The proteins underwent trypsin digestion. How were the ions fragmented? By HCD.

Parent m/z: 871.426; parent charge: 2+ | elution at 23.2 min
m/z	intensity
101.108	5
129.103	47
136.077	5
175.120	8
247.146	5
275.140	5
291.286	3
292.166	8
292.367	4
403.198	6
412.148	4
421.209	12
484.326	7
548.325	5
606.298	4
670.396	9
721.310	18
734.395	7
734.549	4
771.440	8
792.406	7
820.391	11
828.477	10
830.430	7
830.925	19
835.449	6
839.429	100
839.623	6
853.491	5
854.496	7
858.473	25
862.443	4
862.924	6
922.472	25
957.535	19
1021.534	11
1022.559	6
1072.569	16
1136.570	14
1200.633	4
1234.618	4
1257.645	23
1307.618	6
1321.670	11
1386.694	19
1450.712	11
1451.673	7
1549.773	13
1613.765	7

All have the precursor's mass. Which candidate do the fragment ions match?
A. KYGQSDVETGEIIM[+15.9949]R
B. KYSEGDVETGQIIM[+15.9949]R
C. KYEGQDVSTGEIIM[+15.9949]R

C, which is KYEGQDVSTGEIIM[+15.9949]R. b and y ions that find a matching peak: 8 for A, 7 for B and 15 for C.

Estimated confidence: high, 99%
Ion assignments: 101.108 -> a(1), 136.077 -> immonium Y, 175.120 -> y(1), 275.140 -> b(2)-NH3, 292.166 -> b(2), 403.198 -> b(3)-H2O, 421.209 -> b(3), 484.326 -> y(4)-CH4SO, 548.325 -> y(4), 606.298 -> b(5), 670.396 -> y(6)-CH4SO, 721.310 -> b(6), 734.395 -> y(6), 771.440 -> y(7)-CH4SO, 820.391 -> b(7), 835.449 -> y(7), 839.429 -> parent-CH4SO 2+, 858.473 -> y(8)-CH4SO, 862.924 -> parent-NH3 2+, 922.472 -> y(8), 1021.534 -> y(9), 1072.569 -> y(10)-CH4SO, 1136.570 -> y(10), 1200.633 -> y(11)-CH4SO, 1257.645 -> y(12)-CH4SO, 1307.618 -> b(12), 1321.670 -> y(12), 1386.694 -> y(13)-CH4SO, 1450.712 -> y(13), 1613.765 -> y(14)